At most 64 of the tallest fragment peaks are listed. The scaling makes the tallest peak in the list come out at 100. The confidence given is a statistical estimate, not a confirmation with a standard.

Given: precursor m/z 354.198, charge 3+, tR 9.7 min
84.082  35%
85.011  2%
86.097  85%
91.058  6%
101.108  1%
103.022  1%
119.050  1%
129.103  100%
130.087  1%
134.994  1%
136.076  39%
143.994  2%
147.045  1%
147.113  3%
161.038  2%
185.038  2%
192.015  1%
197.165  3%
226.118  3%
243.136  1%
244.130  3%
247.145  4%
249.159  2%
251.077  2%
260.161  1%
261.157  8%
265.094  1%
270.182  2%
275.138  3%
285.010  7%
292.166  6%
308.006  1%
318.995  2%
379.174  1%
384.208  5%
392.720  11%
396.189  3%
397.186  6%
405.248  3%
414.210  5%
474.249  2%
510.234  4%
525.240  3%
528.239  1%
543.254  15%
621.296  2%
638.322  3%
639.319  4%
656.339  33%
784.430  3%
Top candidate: LYKIEH[+15.9949]NK
Match probability: 90%
Molecular formula: C48H77N13O14 | Calculated monoisotopic mass: 1059.5713 Da | Intensity explained: 87% | Order taken from the database: none
Peak labels: y1 at 147.113, y2 at 261.157, y3 at 414.210, y4 at 543.254, y5 at 656.339, y6 at 784.430, y6 2+ at 392.720, y7 2+ at 474.249, b3 at 405.248, y1-H2O at 129.103, y1-NH3 at 130.087, y2-NH3 at 244.130, y3-NH3 at 397.186, y4-H2O at 525.240, y5-H2O at 638.322, y6-NH3 2+ at 384.208, a2 at 249.159, int(IE) at 243.136, int(YK) at 292.166, int(IEH[+15.9949]) at 396.189, int(IEH[+15.9949]N) at 510.234, imm. K-NH3 at 84.082, imm. L/I at 86.097, imm. K at 101.108, imm. Y at 136.076

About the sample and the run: Proteolysis: trypsin. The fragmentation method was HCD, and the measurements were made on Q Exactive HF.